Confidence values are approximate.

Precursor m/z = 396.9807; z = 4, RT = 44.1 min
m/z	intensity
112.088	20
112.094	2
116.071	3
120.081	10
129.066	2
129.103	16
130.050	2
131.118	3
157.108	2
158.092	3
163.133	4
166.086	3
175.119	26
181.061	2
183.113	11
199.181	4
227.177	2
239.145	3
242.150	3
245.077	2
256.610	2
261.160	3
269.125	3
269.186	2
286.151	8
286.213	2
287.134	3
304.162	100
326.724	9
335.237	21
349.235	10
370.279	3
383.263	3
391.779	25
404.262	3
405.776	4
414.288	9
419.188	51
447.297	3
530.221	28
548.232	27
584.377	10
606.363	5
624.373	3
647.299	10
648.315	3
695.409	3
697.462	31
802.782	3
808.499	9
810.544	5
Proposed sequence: KLKDVLLQVEDER [0.99]
Mods: none; Molecular formula: C69H121N19O23; Calculated monoisotopic mass: 1583.8883 Da; Precursor mass error: +3.4 ppm; Bonds covered: 9 of 12; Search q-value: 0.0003; From protein: Myosin-9 (Myh9, Q8VDD5); Measured neutral mass: 1583.894 Da; Stretches of unproven order: K1-K3, D4-V5
Peak annotations:
y(2): 304.162
y(3): 419.188
b(6): 697.462
y(4)-H2O: 530.221
y(4): 548.232
y(1): 175.119
imm. R-NH3: 112.088
y(5): 647.299
b(6)²⁺: 349.235
b(5): 584.377
y(2)-H2O: 286.151
b(7): 810.544
b(7)²⁺: 405.776
internal LL-CO: 199.181
internal LQ: 242.150
y(2)-NH3: 287.134
b(3): 370.279
y(1)-NH3: 158.092
internal ED: 245.077
internal LL: 227.177
y(1)-H2O: 157.108

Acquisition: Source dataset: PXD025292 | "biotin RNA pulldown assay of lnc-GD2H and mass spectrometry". Derived from Mus musculus. Conditions of this sample: strain: C2C12; material: myoblast cell protein extract; treatment: biotinylated lnc-GD2H RNA pulldown; extract: streptavidin RNA pulldown, excised gel band. The sample was digested using trypsin. Tandem mass spectra were obtained on Q Exactive.